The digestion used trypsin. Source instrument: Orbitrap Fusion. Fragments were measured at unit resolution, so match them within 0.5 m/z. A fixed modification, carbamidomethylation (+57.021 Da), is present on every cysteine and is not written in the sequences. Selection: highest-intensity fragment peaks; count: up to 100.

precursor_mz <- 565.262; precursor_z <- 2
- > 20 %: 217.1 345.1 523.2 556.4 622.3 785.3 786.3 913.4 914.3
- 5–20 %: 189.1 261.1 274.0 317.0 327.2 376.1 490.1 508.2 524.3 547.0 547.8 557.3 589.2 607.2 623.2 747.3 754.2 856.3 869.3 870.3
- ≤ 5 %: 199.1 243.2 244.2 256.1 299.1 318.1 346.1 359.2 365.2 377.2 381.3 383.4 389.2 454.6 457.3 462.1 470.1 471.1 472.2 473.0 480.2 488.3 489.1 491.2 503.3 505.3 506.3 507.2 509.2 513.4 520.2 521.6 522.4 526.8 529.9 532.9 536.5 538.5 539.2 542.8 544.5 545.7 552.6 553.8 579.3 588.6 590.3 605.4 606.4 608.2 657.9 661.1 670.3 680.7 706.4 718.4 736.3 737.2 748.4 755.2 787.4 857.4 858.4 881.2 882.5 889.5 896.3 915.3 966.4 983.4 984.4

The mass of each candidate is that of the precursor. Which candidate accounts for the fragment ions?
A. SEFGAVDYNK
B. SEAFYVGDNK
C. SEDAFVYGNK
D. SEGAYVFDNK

Answer D: SEGAYVFDNK.

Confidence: confident
Fragment matches:
261.1 → y_2
376.1 → y_3
523.2 → y_4
622.3 → y_5
785.3 → y_6
856.3 → y_7
913.4 → y_8
457.3 → y_8^2
217.1 → b_2
274.0 → b_3
345.1 → b_4
508.2 → b_5
607.2 → b_6
754.2 → b_7
869.3 → b_8
983.4 → b_9
243.2 → y_2-H2O
244.2 → y_2-NH3
327.2 → b_4-H2O
490.1 → b_5-H2O
589.2 → b_6-H2O
736.3 → b_7-H2O
189.1 → a_2
317.0 → a_4
480.2 → a_5
556.4 → p-H2O^2
377.2 → y_3+i
491.2 → b_5-H2O+i
509.2 → b_5+i
524.3 → y_4+i
590.3 → b_6-H2O+i
608.2 → b_6+i
623.2 → y_5+i
737.2 → b_7-H2O+i
755.2 → b_7+i
786.3 → y_6+i
857.4 → y_7+i
870.3 → b_8+i
914.3 → y_8+i